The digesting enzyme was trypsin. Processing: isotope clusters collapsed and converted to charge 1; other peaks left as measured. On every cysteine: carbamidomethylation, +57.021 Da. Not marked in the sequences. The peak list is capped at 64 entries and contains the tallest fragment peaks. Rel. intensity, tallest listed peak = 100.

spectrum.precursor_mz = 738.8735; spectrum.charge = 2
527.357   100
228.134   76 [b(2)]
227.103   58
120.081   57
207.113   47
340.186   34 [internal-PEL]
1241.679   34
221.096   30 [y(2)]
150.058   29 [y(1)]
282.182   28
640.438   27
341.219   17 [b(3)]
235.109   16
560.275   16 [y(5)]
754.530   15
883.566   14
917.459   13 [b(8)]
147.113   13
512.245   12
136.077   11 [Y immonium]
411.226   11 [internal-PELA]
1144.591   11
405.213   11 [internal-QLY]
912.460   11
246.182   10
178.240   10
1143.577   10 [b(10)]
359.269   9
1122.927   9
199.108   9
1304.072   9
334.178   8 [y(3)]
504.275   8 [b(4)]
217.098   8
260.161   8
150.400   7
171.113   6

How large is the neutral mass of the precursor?
(m/z − 1.00728) × 2 = 1475.732 Da.

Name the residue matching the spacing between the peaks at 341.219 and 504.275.
Spacing 163.056 -> tyrosine (Y), residue mass 163.063.

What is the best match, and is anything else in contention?
VQLYQSPTPELAM [confident]